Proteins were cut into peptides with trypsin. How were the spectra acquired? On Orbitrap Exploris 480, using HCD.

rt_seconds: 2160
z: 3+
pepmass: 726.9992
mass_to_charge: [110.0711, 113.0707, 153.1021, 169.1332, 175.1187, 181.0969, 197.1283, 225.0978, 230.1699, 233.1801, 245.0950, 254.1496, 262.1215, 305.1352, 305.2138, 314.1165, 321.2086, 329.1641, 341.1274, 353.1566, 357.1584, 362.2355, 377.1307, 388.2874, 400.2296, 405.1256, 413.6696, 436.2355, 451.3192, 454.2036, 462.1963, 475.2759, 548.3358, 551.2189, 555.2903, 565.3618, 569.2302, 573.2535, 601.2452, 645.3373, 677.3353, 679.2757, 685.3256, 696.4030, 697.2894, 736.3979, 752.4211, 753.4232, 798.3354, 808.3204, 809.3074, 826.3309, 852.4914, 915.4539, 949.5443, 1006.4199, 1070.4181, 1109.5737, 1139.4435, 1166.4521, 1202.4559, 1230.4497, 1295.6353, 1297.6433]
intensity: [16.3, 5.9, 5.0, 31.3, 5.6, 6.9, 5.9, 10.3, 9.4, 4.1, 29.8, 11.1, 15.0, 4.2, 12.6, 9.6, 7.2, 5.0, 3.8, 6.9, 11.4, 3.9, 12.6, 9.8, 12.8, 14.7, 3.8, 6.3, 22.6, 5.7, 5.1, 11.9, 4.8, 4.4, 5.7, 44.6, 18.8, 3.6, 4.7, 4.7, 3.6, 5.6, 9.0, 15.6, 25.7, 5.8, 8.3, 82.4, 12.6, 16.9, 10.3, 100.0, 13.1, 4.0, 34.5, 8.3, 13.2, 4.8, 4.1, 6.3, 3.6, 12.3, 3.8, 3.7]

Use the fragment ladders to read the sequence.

The precursor's neutral mass is 2177.976 Da, given m/z 726.9992 and charge 3+.

y fragments, read from the C-terminus, starting with one water and one proton (19.018):
y1 451.3192: +432.3014 = K(+304.21)
y2 565.3618: +114.0426 = N
y3 696.4030: +131.0412 = M
y4 753.4232: +57.0202 = G
y5 852.4914: +99.0682 = V
y6 949.5443: +97.0529 = P
y7 1109.5737: +160.0294 = C(+57.02)
Interval from the last y ion to the full peptide (MH+): 1069.41 = a gap, not read here

Reading from the N-terminal end, the b series starts at a proton (1.007):
b2 225.0978: +224.0905 = perhaps H + S (order unknown)
b3 353.1566: +128.0588 = Q
b4 454.2036: +101.0470 = T
b5 569.2302: +115.0266 = D
b6 697.2894: +128.0592 = Q
b7 826.3309: +129.0415 = E
b9 1070.4181: +244.0872 = perhaps D + E, or M(+15.99) + P (order unknown)
b10 1230.4497: +160.0316 = C(+57.02)

These singly charged ions give only part of the sequence: <224.0905>QTDQE<244.0872>C[+57.0215]PVGMNK[+304.2071].

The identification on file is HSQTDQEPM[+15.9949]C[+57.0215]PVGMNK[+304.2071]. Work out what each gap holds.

224.0905 = HS (calculated 224.091)
244.0872 = PM[+15.9949] (calculated 244.088)
Total: 2177.983 Da calculated, 2177.976 Da from the precursor.

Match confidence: 0.95
Competing matches: HSQTDQEP[+15.9949]MC[+57.0215]PVGMNK[+304.2071] | 0.05
Annotated peaks under the best match:
b7	826.3309
y4	753.4232
y2	565.3618
y6	949.5443
PV-CO internal	169.1332
PM[+15.9949] internal	245.0950
b6	697.2894
y1	451.3192
b5	569.2302
b7-H2O	808.3204
Imm-H	110.0711
y3	696.4030
PM[+15.9949]C[+57.0215] internal	405.1256
b9	1070.4181
y5	852.4914
intact tag	305.2138
a7	798.3354
b10	1230.4497
y6++	475.2759
C[+57.0215]PV internal	357.1584
PVG internal	254.1496
b2	225.0978
b7-NH3	809.3074
b9-CH4SO	1006.4199
b3	353.1566
b10-CH4SO	1166.4521
PV internal	197.1283
y4-NH3	736.3979
b4	454.2036
y7++	555.2903
b6-H2O	679.2757
b8++	462.1963
y2-NH3	548.3358
y7	1109.5737
y9-CH4SO++	645.3373
PM[+15.9949]C[+57.0215]PV internal	601.2452
b5-H2O	551.2189
b7++	413.6696
y9++	677.3353
a10	1202.4559